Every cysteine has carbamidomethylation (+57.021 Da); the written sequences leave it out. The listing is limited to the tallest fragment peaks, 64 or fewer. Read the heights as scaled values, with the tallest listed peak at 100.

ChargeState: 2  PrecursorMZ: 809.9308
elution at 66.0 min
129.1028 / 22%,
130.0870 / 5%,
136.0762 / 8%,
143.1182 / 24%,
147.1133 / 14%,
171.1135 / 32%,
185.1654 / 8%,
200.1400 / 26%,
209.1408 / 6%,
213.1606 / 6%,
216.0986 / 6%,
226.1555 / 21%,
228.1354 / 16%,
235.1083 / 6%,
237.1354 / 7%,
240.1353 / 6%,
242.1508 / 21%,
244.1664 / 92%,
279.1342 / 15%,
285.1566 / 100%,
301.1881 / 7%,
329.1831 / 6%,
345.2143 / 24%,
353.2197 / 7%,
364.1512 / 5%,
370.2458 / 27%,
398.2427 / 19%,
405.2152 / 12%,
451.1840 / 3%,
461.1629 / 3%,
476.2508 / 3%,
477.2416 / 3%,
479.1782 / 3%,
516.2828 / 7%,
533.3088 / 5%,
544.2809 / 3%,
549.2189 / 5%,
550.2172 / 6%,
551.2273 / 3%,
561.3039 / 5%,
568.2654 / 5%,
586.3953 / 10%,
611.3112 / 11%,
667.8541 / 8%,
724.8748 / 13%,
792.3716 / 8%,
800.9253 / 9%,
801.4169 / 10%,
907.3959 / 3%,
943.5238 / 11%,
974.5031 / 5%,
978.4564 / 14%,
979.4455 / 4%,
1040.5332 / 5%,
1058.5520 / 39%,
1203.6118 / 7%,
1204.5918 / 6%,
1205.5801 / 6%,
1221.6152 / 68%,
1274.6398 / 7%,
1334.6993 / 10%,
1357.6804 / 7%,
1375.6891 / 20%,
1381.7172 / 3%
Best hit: GLNIYDQNDKLTPK
Estimated probability: 0.99
Formula: C71H115N19O24
Calculated monoisotopic mass: 1617.8362 Da
Mass error: +6.7 ppm
Share of listed intensity explained: 77%
Termini: one end was not made by the enzyme
Stretches of unproven order: G1-L2, Q7-D9, K10-L11
Assigned peaks: y1-18 129.1028 | y1-17 130.0870 | imm. Y 136.0762 | a2 143.1182 | y1 147.1133 | b2 171.1135 | internal LN-28 200.1400 | y2-18 226.1555 | internal LN 228.1354 | y2 244.1664 | b3 285.1566 | y3 345.2143 | a4 370.2458 | b4 398.2427 | a5 533.3088 | b5-17 544.2809 | b5 561.3039 | y5 586.3953 | y10^2 611.3112 | y11^2 667.8541 | y12^2 724.8748 | prec-18^2 800.9253 | prec-17^2 801.4169 | y8 943.5238 | y9-18 1040.5332 | y9 1058.5520 | y10-18 1203.6118 | y10-17 1204.5918 | y10 1221.6152 | b11 1274.6398 | y11 1334.6993 | b12-18 1357.6804 | b12 1375.6891

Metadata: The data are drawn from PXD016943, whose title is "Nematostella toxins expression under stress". Organism of origin: Nematostella vectensis. Sample conditions: material: whole polyps (3 females pooled); strain: North Carolina population; treatment: control (20 °C, normal conditions). Protein cleavage by trypsin. Peptides were fragmented with HCD and the spectra were recorded on Q Exactive.